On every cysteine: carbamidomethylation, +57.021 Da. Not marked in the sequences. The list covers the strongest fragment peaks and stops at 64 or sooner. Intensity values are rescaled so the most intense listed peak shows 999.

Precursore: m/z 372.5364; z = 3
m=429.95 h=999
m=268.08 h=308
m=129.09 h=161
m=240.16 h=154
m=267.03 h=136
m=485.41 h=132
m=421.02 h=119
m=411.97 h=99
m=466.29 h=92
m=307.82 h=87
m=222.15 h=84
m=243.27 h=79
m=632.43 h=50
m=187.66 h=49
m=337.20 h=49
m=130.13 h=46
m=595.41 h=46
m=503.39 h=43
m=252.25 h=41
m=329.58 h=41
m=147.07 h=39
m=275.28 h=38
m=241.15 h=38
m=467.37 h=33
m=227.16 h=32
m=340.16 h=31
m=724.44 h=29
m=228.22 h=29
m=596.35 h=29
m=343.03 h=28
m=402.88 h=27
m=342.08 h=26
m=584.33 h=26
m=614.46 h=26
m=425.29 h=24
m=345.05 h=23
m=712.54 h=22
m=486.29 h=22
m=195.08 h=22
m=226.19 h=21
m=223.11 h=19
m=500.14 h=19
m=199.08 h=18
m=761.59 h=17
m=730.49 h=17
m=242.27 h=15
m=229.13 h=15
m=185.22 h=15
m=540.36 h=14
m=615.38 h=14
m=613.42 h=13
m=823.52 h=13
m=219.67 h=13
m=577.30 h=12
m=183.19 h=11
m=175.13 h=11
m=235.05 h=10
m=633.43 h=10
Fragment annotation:
* 147.07 = y1
* 275.28 = y2
* 503.39 = y4
* 252.25 = y4^2+
* 632.43 = y5
* 429.95 = y7^2+
* 129.09 = y1-18
* 240.16 = b2-18
* 337.20 = b3-18
* 466.29 = b4-18
* 421.02 = y7-18^2+ or b7^2+
* 467.37 = b4-18 iso1
* 633.43 = y5 iso1
Match: EKPEEEVKK
Confidence: 99%
Lower-ranked matches: none close
PTMs: none | Theoretical neutral mass: 1114.5870 Da | Explained intensity: 50% | Species: Homo sapiens | Stretches of unproven order: E1-K2, P3-E4, E6-V7

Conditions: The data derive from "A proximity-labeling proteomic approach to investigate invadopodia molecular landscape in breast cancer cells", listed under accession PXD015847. Sample species: Homo sapiens. Sample details: strain: MDA-MB-231; material: cells; extract: avidin pulldown of biotinylated proteins. Cleavage enzyme: trypsin. Data acquired on LTQ Orbitrap Velos. The fragment scans are low resolution (about ±0.5 m/z).